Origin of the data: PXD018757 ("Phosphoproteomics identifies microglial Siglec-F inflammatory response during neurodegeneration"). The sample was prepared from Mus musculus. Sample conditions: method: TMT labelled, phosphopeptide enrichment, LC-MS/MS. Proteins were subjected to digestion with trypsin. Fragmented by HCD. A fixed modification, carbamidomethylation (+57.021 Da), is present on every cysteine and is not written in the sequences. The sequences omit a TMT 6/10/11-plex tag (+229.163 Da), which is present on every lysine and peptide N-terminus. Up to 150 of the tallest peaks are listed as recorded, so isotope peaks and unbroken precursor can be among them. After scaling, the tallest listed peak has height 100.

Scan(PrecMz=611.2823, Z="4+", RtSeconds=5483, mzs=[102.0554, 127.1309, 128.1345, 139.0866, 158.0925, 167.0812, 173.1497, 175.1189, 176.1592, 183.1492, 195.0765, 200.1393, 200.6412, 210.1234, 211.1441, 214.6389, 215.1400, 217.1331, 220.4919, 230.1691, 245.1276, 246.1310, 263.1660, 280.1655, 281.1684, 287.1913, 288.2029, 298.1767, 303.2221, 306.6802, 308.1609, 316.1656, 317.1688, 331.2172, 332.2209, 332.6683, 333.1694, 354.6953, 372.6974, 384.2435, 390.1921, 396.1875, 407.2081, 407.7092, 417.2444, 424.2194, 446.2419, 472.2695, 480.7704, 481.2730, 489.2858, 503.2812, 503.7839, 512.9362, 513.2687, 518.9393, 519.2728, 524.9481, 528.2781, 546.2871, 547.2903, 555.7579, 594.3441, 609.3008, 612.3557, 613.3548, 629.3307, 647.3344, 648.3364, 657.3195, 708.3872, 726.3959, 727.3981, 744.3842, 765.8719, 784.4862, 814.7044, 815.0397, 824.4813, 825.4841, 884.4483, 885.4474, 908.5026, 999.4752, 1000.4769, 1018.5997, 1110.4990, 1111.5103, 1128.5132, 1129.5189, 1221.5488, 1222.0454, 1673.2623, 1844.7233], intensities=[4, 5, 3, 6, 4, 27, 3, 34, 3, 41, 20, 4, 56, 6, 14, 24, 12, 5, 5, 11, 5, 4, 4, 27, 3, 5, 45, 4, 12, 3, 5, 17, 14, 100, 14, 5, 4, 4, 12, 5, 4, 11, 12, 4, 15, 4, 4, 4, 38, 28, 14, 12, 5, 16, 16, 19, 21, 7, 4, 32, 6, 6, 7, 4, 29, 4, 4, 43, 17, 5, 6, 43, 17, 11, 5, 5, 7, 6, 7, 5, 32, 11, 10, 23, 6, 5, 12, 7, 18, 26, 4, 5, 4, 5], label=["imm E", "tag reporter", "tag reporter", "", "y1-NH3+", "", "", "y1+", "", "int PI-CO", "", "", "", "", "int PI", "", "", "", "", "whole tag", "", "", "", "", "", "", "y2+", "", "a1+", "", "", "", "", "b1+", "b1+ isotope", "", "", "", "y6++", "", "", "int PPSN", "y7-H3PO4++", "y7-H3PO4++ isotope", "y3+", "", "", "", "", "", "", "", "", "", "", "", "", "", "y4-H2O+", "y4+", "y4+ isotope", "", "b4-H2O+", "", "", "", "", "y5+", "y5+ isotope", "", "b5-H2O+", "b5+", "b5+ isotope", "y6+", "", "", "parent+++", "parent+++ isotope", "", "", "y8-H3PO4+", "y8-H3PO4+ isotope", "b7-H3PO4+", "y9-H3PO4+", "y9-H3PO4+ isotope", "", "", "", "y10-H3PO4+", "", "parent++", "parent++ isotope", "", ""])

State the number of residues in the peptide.
Number of residues: 19.

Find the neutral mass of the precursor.
Computed: 2441.100 Da. Method: (m/z − 1.00728) × 4.

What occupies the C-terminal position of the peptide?
Arginine (R)

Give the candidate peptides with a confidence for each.
TPPSNLS(ph)PIEDAS(ph)PTEELR (prob. 99%)